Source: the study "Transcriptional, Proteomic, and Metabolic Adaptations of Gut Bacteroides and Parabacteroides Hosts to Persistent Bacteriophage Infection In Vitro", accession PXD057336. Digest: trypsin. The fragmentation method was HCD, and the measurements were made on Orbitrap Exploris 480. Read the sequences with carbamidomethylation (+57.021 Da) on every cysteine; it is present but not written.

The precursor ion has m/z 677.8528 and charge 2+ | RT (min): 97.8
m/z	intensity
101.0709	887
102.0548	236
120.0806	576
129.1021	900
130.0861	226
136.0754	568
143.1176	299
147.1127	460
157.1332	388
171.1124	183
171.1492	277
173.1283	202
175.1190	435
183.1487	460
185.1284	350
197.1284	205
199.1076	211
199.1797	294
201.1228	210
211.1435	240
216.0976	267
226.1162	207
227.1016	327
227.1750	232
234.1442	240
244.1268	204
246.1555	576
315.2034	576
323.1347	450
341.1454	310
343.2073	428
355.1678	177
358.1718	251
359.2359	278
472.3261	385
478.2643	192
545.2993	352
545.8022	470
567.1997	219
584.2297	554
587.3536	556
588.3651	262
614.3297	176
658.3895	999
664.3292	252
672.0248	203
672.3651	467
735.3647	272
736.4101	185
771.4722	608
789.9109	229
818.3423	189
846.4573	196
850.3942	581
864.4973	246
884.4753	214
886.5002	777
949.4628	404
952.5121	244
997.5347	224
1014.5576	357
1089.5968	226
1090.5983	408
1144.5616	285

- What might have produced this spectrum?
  {"[-17.0265]-QTQQDLADLIAR": 0.99}

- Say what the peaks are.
  658.3895 (y6), 101.0709 (Q immonium), 886.5002 (y8), 771.4722 (y7), 246.1555 (y2), 587.3536 (y5), 584.2297 (b5), 323.1347 (b3-H2O), 175.1190 (y1), 472.3261 (y4), 1014.5576 (y9), 341.1454 (b3), 359.2359 (y3), 358.1718 (int(TQQ)), 997.5347 (y9-NH3), 567.1997 (b5-NH3)

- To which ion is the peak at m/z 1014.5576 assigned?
  At m/z 1014.5576 the ion is y9, which denotes the last 9 residues (QDLADLIAR), charge 1+.

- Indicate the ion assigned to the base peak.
  m/z 658.3895 corresponds to y6, i.e. the last 6 residues (ADLIAR), charge 1+.

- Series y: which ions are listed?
  y1, y2, y3, y4, y5, y6, y7, y8 and y9.